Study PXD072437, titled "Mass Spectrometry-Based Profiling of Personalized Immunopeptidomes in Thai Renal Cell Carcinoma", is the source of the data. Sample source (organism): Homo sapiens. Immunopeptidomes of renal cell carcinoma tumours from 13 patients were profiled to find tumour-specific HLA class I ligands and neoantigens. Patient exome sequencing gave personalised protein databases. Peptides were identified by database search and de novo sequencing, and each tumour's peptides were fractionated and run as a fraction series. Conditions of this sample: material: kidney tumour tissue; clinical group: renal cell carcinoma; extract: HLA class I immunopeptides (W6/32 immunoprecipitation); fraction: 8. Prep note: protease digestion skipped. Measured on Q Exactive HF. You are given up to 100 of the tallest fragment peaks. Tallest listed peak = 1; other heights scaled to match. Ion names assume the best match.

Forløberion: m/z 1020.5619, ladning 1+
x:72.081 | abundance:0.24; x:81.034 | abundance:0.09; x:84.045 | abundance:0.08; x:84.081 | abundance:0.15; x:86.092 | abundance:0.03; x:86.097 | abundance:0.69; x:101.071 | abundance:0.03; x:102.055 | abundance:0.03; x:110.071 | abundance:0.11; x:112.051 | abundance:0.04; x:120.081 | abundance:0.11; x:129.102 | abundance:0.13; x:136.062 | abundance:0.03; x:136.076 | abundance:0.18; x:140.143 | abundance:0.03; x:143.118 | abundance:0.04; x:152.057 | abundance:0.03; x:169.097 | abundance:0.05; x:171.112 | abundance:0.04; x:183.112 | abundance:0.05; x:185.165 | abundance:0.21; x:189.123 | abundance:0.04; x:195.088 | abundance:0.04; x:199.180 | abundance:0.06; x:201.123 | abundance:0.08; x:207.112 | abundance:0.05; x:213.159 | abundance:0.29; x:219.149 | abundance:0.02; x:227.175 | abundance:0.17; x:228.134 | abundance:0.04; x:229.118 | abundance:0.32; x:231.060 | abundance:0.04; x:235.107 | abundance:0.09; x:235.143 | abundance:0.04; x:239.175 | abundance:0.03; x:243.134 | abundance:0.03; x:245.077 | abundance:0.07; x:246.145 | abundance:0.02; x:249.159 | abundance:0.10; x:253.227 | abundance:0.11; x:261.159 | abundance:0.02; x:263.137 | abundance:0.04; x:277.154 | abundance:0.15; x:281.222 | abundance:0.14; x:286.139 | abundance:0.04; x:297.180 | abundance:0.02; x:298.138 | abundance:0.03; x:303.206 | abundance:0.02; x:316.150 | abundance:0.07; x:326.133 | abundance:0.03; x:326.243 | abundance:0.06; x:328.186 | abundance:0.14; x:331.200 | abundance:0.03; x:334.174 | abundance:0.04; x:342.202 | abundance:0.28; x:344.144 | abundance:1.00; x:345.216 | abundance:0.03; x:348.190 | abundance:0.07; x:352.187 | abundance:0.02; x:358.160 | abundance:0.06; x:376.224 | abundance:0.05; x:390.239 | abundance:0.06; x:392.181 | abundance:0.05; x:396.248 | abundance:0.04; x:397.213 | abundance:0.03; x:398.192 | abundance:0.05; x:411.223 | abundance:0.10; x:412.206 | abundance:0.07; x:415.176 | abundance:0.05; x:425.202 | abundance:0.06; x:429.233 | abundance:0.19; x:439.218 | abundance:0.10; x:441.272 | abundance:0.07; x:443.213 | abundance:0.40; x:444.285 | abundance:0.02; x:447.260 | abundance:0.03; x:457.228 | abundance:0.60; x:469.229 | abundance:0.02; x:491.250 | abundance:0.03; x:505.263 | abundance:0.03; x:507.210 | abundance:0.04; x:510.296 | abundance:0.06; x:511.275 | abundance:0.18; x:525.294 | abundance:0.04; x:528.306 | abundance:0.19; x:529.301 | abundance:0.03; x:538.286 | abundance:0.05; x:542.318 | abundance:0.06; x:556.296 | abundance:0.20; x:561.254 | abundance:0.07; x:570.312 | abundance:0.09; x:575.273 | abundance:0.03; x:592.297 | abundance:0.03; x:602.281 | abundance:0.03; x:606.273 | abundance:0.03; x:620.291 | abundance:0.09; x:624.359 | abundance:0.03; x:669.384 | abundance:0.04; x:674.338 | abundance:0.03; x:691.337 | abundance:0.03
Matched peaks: y2 189.123, y3 352.187, b2 213.159, b3 328.186, b4 443.213, b5 556.296, b6 669.384, y2-H2O 171.112, y3-H2O 334.174, y4-H2O 447.260, b4-H2O 425.202, b5-H2O 538.286, a2 185.165, a5 528.306, DLL internal 342.202, LDD internal 344.144, LYA internal 348.190, LLY internal 390.239, LDDL internal 457.228, DLLY internal 505.263, immonium V 72.081, immonium L/I 86.097, immonium Y 136.076
Peptide candidates:
#1 VLDDLLYAV (high)
Modified residues: none
Calculated monoisotopic mass: 1019.5539 Da
From protein: Kelch-like protein 20 (KLHL20, Q9Y2M5)
Protein positions: 362-370
Precursor neutral mass: 1019.555 Da
Residues the ladder does not order: V1-L2, A8-V9